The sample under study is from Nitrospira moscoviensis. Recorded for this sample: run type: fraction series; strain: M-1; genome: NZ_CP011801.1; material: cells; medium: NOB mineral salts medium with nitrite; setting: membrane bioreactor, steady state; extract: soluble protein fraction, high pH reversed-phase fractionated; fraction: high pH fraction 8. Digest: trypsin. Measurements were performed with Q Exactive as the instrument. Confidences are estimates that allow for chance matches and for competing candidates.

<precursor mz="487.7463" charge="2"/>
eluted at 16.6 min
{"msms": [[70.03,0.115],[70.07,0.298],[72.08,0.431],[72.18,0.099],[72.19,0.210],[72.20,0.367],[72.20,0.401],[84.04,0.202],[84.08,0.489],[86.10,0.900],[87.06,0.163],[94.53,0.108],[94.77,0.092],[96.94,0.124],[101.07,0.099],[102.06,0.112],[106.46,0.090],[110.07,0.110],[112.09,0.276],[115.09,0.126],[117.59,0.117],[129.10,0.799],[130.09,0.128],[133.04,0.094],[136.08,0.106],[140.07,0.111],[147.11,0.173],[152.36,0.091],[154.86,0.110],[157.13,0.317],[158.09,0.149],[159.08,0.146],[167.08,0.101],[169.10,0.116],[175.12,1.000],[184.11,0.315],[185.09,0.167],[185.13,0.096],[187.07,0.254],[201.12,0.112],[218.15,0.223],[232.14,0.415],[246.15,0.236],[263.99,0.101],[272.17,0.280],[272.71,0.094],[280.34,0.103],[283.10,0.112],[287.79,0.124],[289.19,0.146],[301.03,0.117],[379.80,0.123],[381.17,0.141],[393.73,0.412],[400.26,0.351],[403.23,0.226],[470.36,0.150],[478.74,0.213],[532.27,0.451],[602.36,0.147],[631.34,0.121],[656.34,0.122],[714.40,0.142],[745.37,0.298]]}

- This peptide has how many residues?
  8 amino acid residues.

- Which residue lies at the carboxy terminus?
  Arginine (R)

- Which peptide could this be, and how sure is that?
  QTNVELDR [confident, 99%]

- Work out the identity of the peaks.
  y_1 (175.12), imm(L/I) (86.10), y_4 (532.27), imm(V) (72.08), y_6 (745.37), imm(R-NH3) (112.09), y_3 (403.23), prec-H2O++ (478.74), imm(E-H2O) (84.04), imm(N) (87.06), y_1-NH3 (158.09), y_5 (631.34), imm(E) (102.06), a_1 (101.07)

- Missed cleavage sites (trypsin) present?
  None.

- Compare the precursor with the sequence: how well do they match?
  By calculation the m/z is 487.7487, which means an error of -4.9 ppm.

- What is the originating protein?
  histidine kinase (NITMOv2_1112, A0A0K2G9B4), residues 420 to 427.